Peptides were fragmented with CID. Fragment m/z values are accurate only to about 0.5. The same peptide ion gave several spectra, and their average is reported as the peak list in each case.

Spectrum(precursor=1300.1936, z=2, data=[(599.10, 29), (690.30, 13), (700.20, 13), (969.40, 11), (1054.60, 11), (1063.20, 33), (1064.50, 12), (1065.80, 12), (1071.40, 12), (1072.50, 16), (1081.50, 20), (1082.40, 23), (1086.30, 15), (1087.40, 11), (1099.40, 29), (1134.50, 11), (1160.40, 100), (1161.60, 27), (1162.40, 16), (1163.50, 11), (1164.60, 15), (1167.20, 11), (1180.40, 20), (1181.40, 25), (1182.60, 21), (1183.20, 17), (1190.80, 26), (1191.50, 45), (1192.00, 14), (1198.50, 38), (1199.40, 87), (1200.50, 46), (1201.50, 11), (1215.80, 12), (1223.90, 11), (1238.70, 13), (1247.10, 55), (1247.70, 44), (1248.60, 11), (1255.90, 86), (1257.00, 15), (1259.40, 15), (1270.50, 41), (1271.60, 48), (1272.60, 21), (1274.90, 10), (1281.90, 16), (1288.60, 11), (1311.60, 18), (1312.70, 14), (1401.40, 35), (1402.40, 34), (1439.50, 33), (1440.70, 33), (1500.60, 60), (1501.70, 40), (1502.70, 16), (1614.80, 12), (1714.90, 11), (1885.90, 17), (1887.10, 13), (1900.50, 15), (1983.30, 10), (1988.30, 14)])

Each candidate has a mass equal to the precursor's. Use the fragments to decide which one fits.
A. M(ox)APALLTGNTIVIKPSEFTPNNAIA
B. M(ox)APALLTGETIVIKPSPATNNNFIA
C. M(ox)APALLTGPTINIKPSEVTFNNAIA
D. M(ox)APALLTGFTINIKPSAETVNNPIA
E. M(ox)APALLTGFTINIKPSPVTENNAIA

(A)
Looking at matched b and y ions, we get 18 for A, 4 for B, 9 for C, 5 for D and 6 for E.

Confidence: confident, 99%
Ions assigned: 1160.40 = y11, 1199.40 = b23^2+, 1500.60 = y14, 1191.50 = y23^2+, 1501.70 = y14 13C, 1198.50 = b12, 1401.40 = y13, 1402.40 = y13 13C, 1063.20 = y10, 1439.50 = b14, 1440.70 = b14 13C, 599.10 = y6, 1099.40 = b11, 1161.60 = y11 13C, 1181.40 = b12-17, 1082.40 = b11-17, 1182.60 = b12-17 13C, 1081.50 = b11-18, 1180.40 = b12-18, 1311.60 = b13, 1885.90 = y18, 1312.70 = b13 13C, 1887.10 = y18 13C, 700.20 = y7, 1071.40 = a11, 1288.60 = y12, 1714.90 = y16, 969.40 = b10-17